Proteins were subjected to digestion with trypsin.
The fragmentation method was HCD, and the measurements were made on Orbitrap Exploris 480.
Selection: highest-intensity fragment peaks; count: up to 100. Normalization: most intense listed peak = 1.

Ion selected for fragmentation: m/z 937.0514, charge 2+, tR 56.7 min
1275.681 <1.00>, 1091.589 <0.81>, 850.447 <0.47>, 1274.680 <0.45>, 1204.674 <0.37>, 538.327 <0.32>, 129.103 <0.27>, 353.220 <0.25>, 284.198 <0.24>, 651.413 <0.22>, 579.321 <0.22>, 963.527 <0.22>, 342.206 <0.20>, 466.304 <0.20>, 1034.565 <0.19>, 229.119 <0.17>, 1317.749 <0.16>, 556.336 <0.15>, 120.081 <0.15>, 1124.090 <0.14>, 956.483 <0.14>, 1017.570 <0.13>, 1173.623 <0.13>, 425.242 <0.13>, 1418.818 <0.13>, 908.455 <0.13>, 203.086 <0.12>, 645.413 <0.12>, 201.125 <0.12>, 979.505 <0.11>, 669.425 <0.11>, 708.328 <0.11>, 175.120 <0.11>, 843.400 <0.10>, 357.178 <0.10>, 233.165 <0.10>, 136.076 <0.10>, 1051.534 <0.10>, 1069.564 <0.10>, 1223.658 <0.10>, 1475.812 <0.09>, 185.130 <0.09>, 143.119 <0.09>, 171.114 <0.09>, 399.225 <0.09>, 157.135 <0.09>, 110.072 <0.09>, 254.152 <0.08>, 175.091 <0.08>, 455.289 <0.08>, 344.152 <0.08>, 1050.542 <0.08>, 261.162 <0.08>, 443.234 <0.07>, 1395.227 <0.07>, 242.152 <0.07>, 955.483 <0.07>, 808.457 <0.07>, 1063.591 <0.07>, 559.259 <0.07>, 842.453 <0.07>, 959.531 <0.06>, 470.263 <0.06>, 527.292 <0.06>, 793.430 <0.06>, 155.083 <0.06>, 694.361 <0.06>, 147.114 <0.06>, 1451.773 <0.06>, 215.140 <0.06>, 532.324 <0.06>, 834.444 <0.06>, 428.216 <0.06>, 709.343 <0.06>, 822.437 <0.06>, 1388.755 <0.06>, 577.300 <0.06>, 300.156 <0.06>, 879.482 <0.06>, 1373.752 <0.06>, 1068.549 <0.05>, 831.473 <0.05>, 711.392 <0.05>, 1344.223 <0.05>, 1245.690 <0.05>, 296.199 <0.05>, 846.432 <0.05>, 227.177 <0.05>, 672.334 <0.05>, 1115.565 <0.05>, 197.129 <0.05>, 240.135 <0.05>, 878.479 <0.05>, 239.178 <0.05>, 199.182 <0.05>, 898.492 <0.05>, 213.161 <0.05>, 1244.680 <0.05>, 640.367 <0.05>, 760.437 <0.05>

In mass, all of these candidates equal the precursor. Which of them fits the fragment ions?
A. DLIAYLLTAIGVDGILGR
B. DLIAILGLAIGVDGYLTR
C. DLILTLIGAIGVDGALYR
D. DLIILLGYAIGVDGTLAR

The answer is C.

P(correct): 99%
Identified fragments: 136.076: imm. Y; 175.120: y(1); 201.125: a(2); 229.119: b(2); 242.152: internal IGA; 284.198: internal LIG; 342.206: b(3); 357.178: internal DGAL; 455.289: b(4); 538.327: b(5)-H2O; 556.336: b(5); 579.321: y(5); 651.413: b(6)-H2O; 669.425: b(6); 694.361: y(6); 793.430: y(7); 850.447: y(8); 963.527: y(9); 1034.565: y(10); 1091.589: y(11); 1204.674: y(12); 1317.749: y(13); 1418.818: y(14)